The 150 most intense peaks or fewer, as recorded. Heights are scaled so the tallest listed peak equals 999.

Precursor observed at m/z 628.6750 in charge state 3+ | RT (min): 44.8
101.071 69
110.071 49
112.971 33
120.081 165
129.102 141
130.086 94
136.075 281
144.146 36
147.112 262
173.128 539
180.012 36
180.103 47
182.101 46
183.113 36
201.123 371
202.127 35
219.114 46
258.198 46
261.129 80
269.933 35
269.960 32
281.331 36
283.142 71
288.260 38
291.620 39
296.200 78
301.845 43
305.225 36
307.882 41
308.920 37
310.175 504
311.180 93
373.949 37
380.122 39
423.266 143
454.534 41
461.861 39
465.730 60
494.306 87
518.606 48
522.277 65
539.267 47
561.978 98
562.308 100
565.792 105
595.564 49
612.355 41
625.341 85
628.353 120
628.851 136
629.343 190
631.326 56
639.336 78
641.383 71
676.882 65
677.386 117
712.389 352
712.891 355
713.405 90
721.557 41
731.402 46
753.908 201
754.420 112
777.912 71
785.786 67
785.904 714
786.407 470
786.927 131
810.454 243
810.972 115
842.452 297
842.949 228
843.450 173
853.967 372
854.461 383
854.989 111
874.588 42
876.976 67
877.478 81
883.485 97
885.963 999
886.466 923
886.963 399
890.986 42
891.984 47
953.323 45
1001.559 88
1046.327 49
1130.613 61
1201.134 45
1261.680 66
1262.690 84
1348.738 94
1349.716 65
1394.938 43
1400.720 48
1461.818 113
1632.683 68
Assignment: ISIM[Oxidation]AERLANQFAIYK
Certainty: very strong
Lower-ranked matches: none found
Calculated monoisotopic mass: 1882.9975 Da; Protein match: Leucine-rich PPR motif-containing protein, mitochondrial (LRPPRC, P42704); Protein positions: 1237-1252; Protein's organism: Homo sapiens
Annotated peaks: y1+ (147.112); y2+ (310.175); y3+ (423.266); y4+ (494.306); y7+ (883.485); y10++ (612.355); y11++ (676.882); y12++ (712.389); y13++ (785.904); y14++ (842.452); y15++ (885.963); b2+ (201.123); b9+ (1001.559); y1-H2O+ (129.102); y1-NH3+ (130.086); y13-CH4SO++ (753.908); y14-CH4SO++ (810.454); y15-CH4SO++ (853.967); y15-H2O++ (876.976); b2-H2O+ (183.113); b3-H2O+ (296.200); a2+ (173.128); internal FA (219.114); internal IM[Oxidation] (261.129); imm(Q) (101.071); imm(F) (120.081); imm(Y) (136.075); b2+ 13C (202.127); y2+ 13C (311.180); y12++ 13C (712.891); y13++ 13C (786.407); y14++ 13C (842.949); y14++ 13C2 (843.450); y15-CH4SO++ 13C (854.461); y15-H2O++ 13C (877.478); y15++ 13C (886.466); y15++ 13C2 (886.963)

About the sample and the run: The sample was sourced from Homo sapiens. Digestion enzyme: trypsin. Fragmentation type: HCD.